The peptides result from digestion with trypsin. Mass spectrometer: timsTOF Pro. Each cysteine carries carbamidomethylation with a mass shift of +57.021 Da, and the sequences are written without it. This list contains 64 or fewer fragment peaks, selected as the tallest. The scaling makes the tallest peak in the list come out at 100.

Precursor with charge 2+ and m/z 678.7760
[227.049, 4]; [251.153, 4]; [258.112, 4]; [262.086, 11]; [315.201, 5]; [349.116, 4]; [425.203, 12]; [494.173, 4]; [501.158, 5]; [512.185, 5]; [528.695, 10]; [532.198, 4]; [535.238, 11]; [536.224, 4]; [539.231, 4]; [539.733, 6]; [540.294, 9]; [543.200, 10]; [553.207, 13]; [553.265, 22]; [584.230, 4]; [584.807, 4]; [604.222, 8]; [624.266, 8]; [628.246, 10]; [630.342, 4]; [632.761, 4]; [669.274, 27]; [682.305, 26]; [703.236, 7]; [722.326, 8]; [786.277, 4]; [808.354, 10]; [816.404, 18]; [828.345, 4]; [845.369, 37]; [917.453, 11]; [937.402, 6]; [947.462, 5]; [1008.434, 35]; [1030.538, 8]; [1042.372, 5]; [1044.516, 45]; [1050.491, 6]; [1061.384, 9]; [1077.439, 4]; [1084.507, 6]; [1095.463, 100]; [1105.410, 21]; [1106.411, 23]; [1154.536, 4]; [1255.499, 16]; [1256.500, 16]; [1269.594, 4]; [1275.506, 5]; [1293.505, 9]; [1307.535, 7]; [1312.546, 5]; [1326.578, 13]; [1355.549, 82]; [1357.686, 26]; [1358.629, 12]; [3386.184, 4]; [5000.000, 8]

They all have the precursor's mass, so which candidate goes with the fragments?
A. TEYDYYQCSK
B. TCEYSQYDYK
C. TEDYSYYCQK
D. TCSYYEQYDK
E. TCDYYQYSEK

D.

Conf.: 99%
Labelled peaks: {"425.203": "y3+ +YDK", "553.265": "y4+ +Q", "682.305": "y5+ +E", "845.369": "y6+ +Y", "1008.434": "y7+ +Y", "1095.463": "y8+ +S", "1255.499": "y9+ +C", "628.246": "y9++", "262.086": "b2+ +TC", "349.116": "b3+ +S", "512.185": "b4+ +Y", "828.345": "y6-NH3+", "1077.439": "y8-H2O+", "539.231": "y8-H2O++", "494.173": "b4-H2O+", "786.277": "b6-H2O+", "539.733": "y8-H2O++ iso1", "1256.500": "y9+ iso1"}